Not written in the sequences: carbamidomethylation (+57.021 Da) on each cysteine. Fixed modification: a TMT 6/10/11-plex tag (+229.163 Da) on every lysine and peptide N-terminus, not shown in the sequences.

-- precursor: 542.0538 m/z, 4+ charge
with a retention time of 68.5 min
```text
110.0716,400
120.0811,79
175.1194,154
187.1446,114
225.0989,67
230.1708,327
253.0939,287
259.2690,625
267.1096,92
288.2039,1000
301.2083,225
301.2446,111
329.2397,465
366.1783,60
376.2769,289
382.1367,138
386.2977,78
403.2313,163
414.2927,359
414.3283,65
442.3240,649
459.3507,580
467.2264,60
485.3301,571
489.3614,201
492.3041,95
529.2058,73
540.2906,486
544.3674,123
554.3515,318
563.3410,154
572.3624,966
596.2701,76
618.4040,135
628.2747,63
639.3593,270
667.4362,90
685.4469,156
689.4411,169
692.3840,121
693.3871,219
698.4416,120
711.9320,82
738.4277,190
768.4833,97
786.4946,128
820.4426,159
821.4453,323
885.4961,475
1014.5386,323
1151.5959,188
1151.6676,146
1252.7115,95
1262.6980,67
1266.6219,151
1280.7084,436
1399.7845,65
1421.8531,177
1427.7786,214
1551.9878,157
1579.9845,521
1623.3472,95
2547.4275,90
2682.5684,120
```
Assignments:
y2: 288.2039
b4: 572.3624
b3: 485.3301
y4: 540.2906
y7: 885.4961
b10: 1280.7084
Imm-H: 110.0716
b2: 414.2927
whole tag: 230.1708
y8: 1014.5386
b4-H2O: 554.3515
internal-DH: 253.0939
y5: 639.3593
b1: 301.2083
b11: 1427.7786
y6: 738.4277
y9: 1151.5959
y3: 403.2313
b5: 685.4469
y1: 175.1194
y10: 1266.6219
b9: 1151.6676
internal-DHE: 382.1367
b6: 786.4946
a4: 544.3674
b6-H2O: 768.4833
a10: 1252.7115
internal-HE: 267.1096
b5-H2O: 667.4362
Imm-F: 120.0811
a2: 386.2977
internal-DHEF: 529.2058
internal-DH-CO: 225.0989
b10-H2O: 1262.6980
a11: 1399.7845
internal-LDH: 366.1783
internal-TLDH: 467.2264
What it could be:
* AIASITLDHEFVVHDIR (99%)
Molecular formula: C95[13C]4H158N25[15N]O28; Mass error: +0.8 ppm; Bond coverage: 16 of 16; Protein match: Putative septation protein SpoVG (spoVG, P28015); Precursor neutral mass: 2164.186 Da; Stretches of unproven order: none
Further peaks fit a co-eluting peptide: YVAEQIAELK [z=3] - y1 376.2769, y2 489.3614, b2 492.3041, b3 563.3410, y3 618.4040, y4 689.4411, b4 692.3840, b5 820.4426

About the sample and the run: Species of origin: Bacillus subtilis PY79. Digestion: trypsin. The instrument in this experiment was Orbitrap Fusion.